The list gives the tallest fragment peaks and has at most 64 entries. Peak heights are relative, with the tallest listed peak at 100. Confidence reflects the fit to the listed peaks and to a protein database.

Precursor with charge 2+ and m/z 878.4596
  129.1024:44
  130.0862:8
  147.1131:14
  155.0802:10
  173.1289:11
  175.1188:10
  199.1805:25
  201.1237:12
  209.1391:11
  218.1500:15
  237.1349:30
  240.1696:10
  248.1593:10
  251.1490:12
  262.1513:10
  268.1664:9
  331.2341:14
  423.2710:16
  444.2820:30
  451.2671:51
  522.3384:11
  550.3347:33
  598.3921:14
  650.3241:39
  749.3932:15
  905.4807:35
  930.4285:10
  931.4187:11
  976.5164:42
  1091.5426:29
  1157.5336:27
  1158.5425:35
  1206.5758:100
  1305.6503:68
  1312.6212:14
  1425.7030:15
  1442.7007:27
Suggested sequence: VTLHVDDAGVVGPYASR - near certain, 99%
Calculated mass: 1754.8951 Da | Share of listed intensity explained: 65% | Bonds covered: 11 of 16 | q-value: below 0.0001 | Order taken from the database: V1-T2, G9-V10, G12-A15
Peak labels:
  129.1024:44 = ?
  130.0862:8 = ?
  147.1131:14 = ?
  155.0802:10 = internal GP
  173.1289:11 = a2
  175.1188:10 = y1
  199.1805:25 = ?
  201.1237:12 = b2
  209.1391:11 = internal HV-CO
  218.1500:15 = ?
  237.1349:30 = internal HV
  240.1696:10 = ?
  248.1593:10 = ?
  251.1490:12 = internal LH
  262.1513:10 = y2
  268.1664:9 = ?
  331.2341:14 = ?
  423.2710:16 = a4
  444.2820:30 = ?
  451.2671:51 = b4
  522.3384:11 = a5
  550.3347:33 = b5
  598.3921:14 = ?
  650.3241:39 = y6
  749.3932:15 = y7
  905.4807:35 = y9
  930.4285:10 = ?
  931.4187:11 = ?
  976.5164:42 = y10
  1091.5426:29 = y11
  1157.5336:27 = ?
  1158.5425:35 = ?
  1206.5758:100 = y12
  1305.6503:68 = y13
  1312.6212:14 = ?
  1425.7030:15 = ?
  1442.7007:27 = y14

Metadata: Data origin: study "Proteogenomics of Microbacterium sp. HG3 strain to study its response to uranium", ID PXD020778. The sample material stems from Microbacterium sp. Recorded for this sample: strain: HG3. Digestion: trypsin. Spectra were acquired on Q Exactive HF.